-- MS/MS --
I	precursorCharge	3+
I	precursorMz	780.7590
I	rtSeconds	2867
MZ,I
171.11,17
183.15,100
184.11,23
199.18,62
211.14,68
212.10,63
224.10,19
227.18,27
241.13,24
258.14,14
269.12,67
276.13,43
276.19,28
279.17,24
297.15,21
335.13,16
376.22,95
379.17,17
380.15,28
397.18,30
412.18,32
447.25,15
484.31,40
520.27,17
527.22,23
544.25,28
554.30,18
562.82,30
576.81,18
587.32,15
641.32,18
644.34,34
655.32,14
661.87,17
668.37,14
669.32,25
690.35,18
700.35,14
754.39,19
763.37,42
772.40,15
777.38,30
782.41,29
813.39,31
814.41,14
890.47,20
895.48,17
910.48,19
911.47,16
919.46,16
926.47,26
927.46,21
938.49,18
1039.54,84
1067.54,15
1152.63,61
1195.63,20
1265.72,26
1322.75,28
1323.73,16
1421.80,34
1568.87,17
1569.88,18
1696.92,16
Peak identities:
279.17 y2
376.22 y3
587.32 y5
644.34 y6
772.40 y7
919.46 y8
227.18 b2
484.31 b4
895.48 b8
1039.54 b10
520.27 b10++
1152.63 b11
576.81 b11++
1265.72 b12
1322.75 b13
661.87 b13++
1421.80 b14
1568.87 b15
1696.92 b16
199.18 a2
258.14 int. SGL
269.12 int. GPN
297.15 int. PAQ
397.18 int. QGPN
412.18 int. PAQD
1569.88 b15 iso1
Top hit: IIKEPAQDSGLLGVFQGPNPLF, almost certain, 99%
Modified residues: none; Formula: C109H170N26O31; Monoisotopic mass: 2339.2525 Da; Precursor error: +1.1 ppm; Bonds covered: 13 of 21; Observed mass: 2339.255 Da

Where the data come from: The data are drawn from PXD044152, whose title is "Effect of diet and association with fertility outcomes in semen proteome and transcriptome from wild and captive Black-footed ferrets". Sampled organism(s): Mustela nigripes. Conditions of this sample: material: semen (pooled by diet group); method: C18 nanoLC 60 min, Orbitrap Exploris 480, data-dependent acquisition. The digest was prepared with trypsin.